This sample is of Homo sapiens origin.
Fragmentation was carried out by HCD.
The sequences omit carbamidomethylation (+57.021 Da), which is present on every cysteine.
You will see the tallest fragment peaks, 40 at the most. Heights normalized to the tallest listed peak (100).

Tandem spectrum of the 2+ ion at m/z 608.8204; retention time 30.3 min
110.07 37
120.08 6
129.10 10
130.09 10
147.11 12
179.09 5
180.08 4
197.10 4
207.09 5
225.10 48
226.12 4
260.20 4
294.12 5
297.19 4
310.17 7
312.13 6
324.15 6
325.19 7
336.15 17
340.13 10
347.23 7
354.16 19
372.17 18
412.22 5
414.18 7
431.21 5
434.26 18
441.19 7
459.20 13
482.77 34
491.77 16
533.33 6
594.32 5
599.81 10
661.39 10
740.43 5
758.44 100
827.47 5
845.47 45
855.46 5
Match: FSHSPGAVSSLK (0.99)
Modifications: none; Bond coverage: 9 of 11; From protein: WD repeat and coiled-coil-containing protein (WDCP, Q9H6R7); Measured neutral mass: 1215.626 Da
Fragment assignments: imm H 110.07; imm F 120.08; y1-H2O 129.10; y1-NH3 130.09; y1 147.11; internal-SH-CO 197.10; internal-SH-H2O 207.09; internal-SH 225.10; internal-PGA 226.12; y2 260.20; internal-SHS-H2O 294.12; internal-SHS 312.13; internal-PGAV 325.19; y3 347.23; b3-H2O 354.16; b3 372.17; internal-PGAVS 412.22; a4 431.21; y4 434.26; b4-H2O 441.19; b4 459.20; y10-H2O^2 482.77; y10^2 491.77; y5 533.33; p-H2O^2 599.81; y7 661.39; y8-H2O 740.43; y8 758.44; y9-H2O 827.47; y9 845.47